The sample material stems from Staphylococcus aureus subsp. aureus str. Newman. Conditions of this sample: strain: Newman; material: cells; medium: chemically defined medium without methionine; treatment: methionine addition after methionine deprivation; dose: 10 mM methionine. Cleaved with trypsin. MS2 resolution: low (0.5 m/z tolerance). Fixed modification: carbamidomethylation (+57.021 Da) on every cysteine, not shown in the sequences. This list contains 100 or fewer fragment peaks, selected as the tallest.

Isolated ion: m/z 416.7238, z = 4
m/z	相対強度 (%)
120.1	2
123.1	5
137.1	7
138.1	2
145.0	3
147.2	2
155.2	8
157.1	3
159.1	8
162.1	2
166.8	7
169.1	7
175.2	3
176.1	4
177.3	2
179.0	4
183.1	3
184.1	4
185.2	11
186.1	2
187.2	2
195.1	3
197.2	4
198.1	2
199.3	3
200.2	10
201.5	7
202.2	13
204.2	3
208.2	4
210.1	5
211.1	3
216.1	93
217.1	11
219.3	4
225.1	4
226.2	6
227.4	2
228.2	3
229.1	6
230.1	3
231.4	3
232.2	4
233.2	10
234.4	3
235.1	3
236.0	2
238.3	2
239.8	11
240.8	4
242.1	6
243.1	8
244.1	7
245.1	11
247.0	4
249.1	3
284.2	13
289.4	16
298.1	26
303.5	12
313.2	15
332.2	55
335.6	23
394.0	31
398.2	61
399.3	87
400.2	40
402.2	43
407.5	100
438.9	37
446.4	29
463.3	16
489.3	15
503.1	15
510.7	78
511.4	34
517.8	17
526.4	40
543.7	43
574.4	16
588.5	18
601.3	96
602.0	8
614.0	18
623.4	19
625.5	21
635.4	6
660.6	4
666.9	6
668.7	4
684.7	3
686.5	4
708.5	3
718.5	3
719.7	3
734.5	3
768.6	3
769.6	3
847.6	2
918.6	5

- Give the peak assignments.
  120.1 -> imm(F); 185.2 -> y1+; 284.2 -> b2+; 332.2 -> y2+; 463.3 -> y3+; 543.7 -> b10++; 574.4 -> b5-NH3+; 601.3 -> b11++; 635.4 -> y5+

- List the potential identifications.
  1. K(+8.01)FPIPHISTGDMFR(+10.01), near certain, 98%

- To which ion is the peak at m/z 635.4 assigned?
  The peak at m/z 635.4 is the ion y5+, which here means the last 5 residues (GDMFR), charge 1+.

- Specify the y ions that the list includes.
  y1, y2, y3 and y5.

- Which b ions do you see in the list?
  b2, b10 and b11.